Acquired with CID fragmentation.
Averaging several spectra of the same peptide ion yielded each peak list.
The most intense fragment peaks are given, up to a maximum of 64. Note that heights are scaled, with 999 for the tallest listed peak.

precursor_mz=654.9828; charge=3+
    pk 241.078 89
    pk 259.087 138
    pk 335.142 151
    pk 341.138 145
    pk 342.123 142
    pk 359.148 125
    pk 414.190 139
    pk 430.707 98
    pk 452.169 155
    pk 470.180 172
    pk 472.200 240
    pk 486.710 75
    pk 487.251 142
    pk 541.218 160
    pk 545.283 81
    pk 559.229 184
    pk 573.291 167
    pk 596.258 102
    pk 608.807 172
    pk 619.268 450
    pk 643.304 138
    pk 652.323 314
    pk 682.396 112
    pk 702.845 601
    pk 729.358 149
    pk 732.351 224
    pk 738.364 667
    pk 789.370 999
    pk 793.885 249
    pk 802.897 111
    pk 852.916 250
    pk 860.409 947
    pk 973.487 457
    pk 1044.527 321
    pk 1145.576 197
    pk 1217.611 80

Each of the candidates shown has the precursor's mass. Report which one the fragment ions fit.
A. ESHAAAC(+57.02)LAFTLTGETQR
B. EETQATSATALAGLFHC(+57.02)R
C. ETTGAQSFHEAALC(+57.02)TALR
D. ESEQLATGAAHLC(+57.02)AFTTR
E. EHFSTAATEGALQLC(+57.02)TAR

Option: B; peptide: EETQATSATALAGLFHC(+57.02)R. The b and y ion matches total 0 for A, 19 for B, 0 for C, 1 for D and 1 for E.

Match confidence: secure, 99%
Explained peaks:
- 241.078: b2-H2O
- 259.087: b2
- 335.142: y2
- 341.138: int ETQ-H2O
- 342.123: b3-H2O
- 359.148: int ETQ
- 430.707: y7^2+
- 470.180: b4-H2O
- 472.200: y3
- 487.251: y8^2+
- 541.218: b5-H2O
- 559.229: b5
- 573.291: y10^2+
- 608.807: y11^2+
- 619.268: y4
- 652.323: y12^2+
- 702.845: y13^2+
- 729.358: y14-H2O^2+
- 732.351: y5
- 738.364: y14^2+
- 789.370: y6
- 793.885: y15-NH3^2+
- 852.916: y16^2+
- 860.409: y7
- 973.487: y8
- 1044.527: y9
- 1145.576: y10